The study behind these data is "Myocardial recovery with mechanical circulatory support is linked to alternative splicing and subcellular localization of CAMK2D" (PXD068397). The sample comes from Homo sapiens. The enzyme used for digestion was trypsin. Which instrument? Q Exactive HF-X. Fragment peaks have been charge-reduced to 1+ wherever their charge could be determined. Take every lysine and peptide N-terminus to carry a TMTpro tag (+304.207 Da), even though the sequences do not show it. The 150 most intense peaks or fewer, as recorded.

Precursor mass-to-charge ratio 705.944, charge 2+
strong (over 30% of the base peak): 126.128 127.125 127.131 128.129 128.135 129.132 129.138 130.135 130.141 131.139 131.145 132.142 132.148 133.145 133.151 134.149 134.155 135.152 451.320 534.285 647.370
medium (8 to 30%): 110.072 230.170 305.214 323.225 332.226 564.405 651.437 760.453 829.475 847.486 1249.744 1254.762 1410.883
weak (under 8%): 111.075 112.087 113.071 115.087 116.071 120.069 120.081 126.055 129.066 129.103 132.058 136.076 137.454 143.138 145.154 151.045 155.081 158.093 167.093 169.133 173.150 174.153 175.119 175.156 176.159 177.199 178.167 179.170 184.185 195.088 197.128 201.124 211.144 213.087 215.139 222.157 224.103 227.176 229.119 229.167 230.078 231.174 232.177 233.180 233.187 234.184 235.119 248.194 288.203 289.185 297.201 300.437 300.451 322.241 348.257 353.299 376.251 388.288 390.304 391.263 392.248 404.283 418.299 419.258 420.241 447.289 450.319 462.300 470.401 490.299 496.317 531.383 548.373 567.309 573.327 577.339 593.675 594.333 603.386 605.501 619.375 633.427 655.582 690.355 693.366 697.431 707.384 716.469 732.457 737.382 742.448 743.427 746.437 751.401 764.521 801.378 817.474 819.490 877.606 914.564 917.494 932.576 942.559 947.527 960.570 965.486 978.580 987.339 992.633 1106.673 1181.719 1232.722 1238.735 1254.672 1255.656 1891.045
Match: NDLISIK
Est. probability: 99%
Modifications: only the fixed ones
Chemical formula: C51[13C]14H113N11[15N]4O18
Bond coverage: 6 of 6
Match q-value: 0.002
Organism: Homo sapiens
Neutral mass: 1409.873 Da
Residues the ladder does not order: none
Annotated peaks:
reporter ion 126.128
reporter ion 127.125
reporter ion 127.131
reporter ion 128.129
reporter ion 128.135
reporter ion 129.132
reporter ion 129.138
reporter ion 130.135
reporter ion 130.141
reporter ion 131.139
reporter ion 131.145
reporter ion 132.142
reporter ion 132.148
reporter ion 133.145
reporter ion 133.151
reporter ion 134.149
reporter ion 134.155
reporter ion 135.152
int(IS) 201.124
int(LI) 227.176
int(DL) 229.119
cleaved tag 305.214
a1 391.263
b1 419.258
y1 451.320
b2 534.285
y2 564.405
a3 619.375
y3-H2O 633.427
b3 647.370
y3 651.437
precursor-NH3 2+ 697.431
a4 732.457
b4-H2O 742.448
b4-NH3 743.427
b4 760.453
y4 764.521
a5 819.490
b5-H2O 829.475
b5 847.486
y5 877.606
a6 932.576
b6-H2O 942.559
b6 960.570
y6 992.633
precursor 1410.883